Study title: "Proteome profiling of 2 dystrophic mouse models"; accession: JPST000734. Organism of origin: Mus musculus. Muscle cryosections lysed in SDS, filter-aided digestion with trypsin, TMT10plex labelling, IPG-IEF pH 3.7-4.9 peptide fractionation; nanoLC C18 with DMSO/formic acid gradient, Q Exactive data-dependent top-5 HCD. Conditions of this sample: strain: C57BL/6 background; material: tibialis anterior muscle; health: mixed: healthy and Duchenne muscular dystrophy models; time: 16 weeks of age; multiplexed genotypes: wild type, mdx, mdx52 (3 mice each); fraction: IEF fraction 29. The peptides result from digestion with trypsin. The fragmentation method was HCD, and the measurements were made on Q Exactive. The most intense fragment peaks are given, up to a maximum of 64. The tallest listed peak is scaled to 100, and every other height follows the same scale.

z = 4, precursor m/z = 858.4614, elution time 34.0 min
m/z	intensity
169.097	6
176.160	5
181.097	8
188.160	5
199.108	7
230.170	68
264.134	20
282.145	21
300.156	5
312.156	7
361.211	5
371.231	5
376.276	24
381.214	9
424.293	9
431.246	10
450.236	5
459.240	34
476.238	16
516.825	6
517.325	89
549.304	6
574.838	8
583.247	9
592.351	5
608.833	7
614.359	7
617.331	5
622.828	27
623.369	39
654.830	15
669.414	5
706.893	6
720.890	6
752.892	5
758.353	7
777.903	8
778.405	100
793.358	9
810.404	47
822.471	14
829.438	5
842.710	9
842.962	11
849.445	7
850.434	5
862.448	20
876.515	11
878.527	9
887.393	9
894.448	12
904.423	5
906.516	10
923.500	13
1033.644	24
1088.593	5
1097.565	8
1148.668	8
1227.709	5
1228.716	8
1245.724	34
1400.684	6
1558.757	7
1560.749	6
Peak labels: 376.276: y1 +K(tmt), 424.293: y3++ +NK(tmt), 1033.644: y5 +GE, 517.325: y5++, 1148.668: y6 +D, 574.838: y6++, 1245.724: y7 +P, 623.369: y7++, 822.471: y11++, 906.516: y13++ +PA, 459.240: b3 +(tmt)-GGD, 654.830: b8++, 752.892: b10++ +PV, 810.404: b11++ +D, 894.448: b13++ +PA, 1227.709: y7-H2O, 614.359: y7-H2O++, 758.353: b6-CH4SO, 887.393: b7-CH4SO, 431.246: a3, 169.097: int(PA), 181.097: int(PT-H2O), 199.108: int(PT), 282.145: int(PTT-H2O), 300.156: int(PTT), 312.156: int(PVD), 669.414: int(K(tmt)PVD), 230.170: whole tag
Ranking:
#1 (tmt)-GGDM(ox)SEEK(tmt)PVDPAPTTVPDGENK(tmt)K(tmt), 90%
PTMs: a TMT 6/10/11-plex tag on the N-terminus, oxidation on M4, a TMT 6/10/11-plex tag on K8, a TMT 6/10/11-plex tag on K23 and a TMT 6/10/11-plex tag on K24; Molecular formula: C136[13C]16H248N32[15N]4O50S; Calculated monoisotopic mass: 3429.8109 Da; Matched intensity: 57%; Protein: Thioredoxin-related transmembrane protein 2 (Tmx2, Q9D710); Precursor neutral mass: 3429.816 Da; Residues the ladder does not order: G1-D3, M4-K8, P9-V10, P12-A13, P14-V17, G20-E21, N22-K23